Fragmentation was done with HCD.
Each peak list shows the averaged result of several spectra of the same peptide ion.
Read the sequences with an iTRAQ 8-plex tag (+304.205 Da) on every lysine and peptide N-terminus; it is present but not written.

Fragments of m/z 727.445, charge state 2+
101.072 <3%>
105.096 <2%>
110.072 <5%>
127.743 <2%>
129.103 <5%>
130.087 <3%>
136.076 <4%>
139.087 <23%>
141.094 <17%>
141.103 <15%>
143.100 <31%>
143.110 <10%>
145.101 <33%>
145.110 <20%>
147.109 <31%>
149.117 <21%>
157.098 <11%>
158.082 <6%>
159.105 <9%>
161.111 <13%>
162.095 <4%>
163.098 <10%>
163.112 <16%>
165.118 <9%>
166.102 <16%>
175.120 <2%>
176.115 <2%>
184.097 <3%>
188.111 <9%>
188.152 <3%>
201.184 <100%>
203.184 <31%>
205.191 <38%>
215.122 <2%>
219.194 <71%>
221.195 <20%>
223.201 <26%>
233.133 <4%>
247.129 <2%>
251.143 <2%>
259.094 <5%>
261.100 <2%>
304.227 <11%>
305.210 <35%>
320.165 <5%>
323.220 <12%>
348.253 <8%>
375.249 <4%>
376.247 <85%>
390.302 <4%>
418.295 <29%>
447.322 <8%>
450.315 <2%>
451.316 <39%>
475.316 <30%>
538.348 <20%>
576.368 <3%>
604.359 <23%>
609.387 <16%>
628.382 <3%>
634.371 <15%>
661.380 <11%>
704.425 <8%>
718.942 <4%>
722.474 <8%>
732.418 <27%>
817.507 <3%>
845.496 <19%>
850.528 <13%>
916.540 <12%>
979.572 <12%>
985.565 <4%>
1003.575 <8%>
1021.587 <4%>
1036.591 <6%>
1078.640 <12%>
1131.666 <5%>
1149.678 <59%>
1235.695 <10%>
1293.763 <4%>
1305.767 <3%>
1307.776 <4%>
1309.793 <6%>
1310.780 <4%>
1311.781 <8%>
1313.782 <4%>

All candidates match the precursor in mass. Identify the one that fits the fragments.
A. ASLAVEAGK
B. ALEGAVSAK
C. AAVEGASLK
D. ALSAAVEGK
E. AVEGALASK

Option E. Ion matches (b and y): 5 for A, 6 for B, 6 for C, 6 for D and 15 for E.

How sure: very high
Ions assigned:
| m/z | ion |
|---|---|
| 376.247 | b1+ |
| 451.316 | y1+ |
| 305.210 | cleaved tag |
| 475.316 | b2+ |
| 732.418 | b5+ |
| 604.359 | b3+ |
| 538.348 | y2+ |
| 845.496 | b6+ |
| 609.387 | y3+ |
| 850.528 | y6+ |
| 979.572 | y7+ |
| 916.540 | b7+ |
| 1078.640 | y8+ |
| 661.380 | b4+ |
| 447.322 | a2+ |
| 704.425 | a5+ |
| 1003.575 | b8+ |
| 722.474 | y4+ |
| 348.253 | a1+ |
| 985.565 | b8-H2O+ |
| 817.507 | a6+ |
| 576.368 | a3+ |